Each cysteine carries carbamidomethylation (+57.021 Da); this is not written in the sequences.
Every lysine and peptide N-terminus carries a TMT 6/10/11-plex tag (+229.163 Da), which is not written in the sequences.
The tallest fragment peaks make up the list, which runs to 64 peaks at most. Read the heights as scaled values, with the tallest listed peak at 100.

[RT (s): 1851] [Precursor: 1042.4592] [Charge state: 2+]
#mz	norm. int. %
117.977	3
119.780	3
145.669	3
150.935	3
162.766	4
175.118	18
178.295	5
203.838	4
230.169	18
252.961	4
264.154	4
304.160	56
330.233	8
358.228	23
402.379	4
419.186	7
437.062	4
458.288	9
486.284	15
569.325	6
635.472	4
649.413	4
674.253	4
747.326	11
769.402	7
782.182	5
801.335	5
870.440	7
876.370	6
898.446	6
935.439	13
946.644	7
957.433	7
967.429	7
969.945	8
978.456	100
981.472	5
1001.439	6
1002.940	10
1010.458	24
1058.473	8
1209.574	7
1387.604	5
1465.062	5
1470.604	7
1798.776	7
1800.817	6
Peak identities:
mz,ion
304.160,y2
1010.458,precursor-CH4SO^2
358.228,b1
230.169,tag ion
175.118,y1
486.284,b2
747.326,y7
458.288,a2
330.233,a1
1058.473,y10-CH4SO
769.402,b5-CH4SO
419.186,y3
957.433,y9-H2O
898.446,b6-CH4SO
876.370,y8
569.325,b3-CH4SO
Best candidate: QQM(ox)AEEM(ox)VEAAGEDER - fairly high, 90%
Modifications: oxidation on M3 and oxidation on M7; Formula: C79[13C]4H135N22[15N]O35S2; Monoisotopic mass: 2082.9037 Da; Mass error: +0.1 ppm; Explained intensity: 46%; Backbone bonds with an ion: 7 of 15; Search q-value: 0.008; Precursor neutral mass: 2082.904 Da; Residues the ladder does not order: M3-V8, A10-E13

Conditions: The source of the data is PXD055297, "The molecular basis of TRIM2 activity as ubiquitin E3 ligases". Species in the dataset: Homo sapiens and Mus musculus. Digestion protease: trypsin. Fragmentation used: HCD.